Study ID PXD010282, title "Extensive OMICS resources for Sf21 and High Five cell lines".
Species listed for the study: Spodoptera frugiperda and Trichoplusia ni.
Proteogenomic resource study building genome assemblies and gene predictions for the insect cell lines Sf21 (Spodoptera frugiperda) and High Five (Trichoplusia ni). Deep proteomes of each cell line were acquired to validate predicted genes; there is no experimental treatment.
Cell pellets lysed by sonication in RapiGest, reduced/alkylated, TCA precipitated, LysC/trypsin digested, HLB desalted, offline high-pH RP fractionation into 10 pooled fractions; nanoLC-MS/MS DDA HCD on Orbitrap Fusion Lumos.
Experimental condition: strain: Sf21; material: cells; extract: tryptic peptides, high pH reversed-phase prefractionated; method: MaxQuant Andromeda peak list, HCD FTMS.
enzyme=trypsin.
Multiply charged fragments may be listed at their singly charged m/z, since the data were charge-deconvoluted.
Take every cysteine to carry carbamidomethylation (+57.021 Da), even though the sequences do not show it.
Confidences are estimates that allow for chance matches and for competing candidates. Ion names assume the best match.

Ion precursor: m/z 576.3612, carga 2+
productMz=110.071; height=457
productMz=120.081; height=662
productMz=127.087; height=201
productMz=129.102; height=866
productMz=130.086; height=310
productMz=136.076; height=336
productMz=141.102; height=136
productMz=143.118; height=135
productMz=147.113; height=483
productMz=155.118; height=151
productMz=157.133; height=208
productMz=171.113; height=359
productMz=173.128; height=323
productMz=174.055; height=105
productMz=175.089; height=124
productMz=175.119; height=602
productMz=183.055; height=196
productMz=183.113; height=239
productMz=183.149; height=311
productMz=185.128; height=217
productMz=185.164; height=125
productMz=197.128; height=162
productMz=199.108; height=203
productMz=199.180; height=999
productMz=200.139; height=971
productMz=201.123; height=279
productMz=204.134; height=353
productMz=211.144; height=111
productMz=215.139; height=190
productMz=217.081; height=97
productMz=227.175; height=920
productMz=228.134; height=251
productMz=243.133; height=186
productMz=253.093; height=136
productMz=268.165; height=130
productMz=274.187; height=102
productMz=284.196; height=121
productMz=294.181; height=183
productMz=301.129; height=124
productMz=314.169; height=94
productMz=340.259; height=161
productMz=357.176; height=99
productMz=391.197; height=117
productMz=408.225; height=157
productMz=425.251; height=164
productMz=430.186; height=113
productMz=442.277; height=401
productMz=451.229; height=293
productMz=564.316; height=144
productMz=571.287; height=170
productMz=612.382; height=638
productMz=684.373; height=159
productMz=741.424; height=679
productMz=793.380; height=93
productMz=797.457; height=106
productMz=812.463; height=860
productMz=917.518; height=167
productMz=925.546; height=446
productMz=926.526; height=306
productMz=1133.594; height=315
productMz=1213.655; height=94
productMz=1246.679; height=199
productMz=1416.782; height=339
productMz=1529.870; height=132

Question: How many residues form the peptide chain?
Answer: 11 residues long.

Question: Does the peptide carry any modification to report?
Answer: Negative.

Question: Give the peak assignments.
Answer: 175.119 is y1, 199.180 is a2, 227.175 is b2, 268.165 is internal GLP, 274.187 is y2, 314.169 is internal LAE, 340.259 is b3, 425.251 is y4-NH3, 442.277 is y4, 612.382 is y6, 741.424 is y7, 812.463 is y8, 925.546 is y9

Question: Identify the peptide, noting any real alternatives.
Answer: LLLAEGLPAVR
Est. probability: 99%
Also possible: -

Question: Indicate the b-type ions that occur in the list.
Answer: b2 and b3.

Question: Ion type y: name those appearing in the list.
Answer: y1, y2, y4, y6, y7, y8 and y9.